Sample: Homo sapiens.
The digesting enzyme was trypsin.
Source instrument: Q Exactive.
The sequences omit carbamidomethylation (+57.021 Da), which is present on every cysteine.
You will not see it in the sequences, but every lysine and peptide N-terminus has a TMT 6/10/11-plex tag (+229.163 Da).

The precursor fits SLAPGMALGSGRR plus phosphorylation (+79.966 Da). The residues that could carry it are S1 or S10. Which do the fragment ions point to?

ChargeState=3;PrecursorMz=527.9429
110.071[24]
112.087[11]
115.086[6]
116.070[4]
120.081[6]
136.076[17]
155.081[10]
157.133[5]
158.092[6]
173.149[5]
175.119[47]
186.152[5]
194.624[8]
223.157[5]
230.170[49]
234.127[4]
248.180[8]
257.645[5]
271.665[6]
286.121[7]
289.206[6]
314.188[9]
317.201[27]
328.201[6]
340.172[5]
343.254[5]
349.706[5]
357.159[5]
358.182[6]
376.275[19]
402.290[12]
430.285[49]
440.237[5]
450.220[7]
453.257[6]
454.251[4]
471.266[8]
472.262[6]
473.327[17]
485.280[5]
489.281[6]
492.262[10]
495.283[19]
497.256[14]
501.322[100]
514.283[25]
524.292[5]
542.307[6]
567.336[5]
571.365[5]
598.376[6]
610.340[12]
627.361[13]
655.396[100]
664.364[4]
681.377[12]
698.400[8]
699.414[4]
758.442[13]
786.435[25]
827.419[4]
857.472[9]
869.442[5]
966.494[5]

Position of the modification: S10. Written out: SLAPGMALGS[Phospho]GRR. For b2 at 430.285, b3 at 501.322 and b5 at 655.396, S10 gives a match and placement on S1 gives none.

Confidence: 0.99
Marked peaks: 655.396 b5; 501.322 b3; 230.170 whole tag; 430.285 b2; 175.119 y1; 317.201 b1; 514.283 y5-H3PO4; 786.435 b6; 495.283 prec-H3PO4^3+; 473.327 a3; 627.361 y6-H3PO4; 758.442 a6; 402.290 a2; 112.087 R-NH3 immonium; 155.081 int PG; 492.262 y10-H3PO4^2+; 857.472 b7; 698.400 y7-H3PO4; 194.624 y3^2+; 286.121 int PGM; 598.376 b4; 289.206 a1; 158.092 y1-NH3; 349.706 y7-H3PO4^2+; 357.159 int APGM; 257.645 y5-H3PO4^2+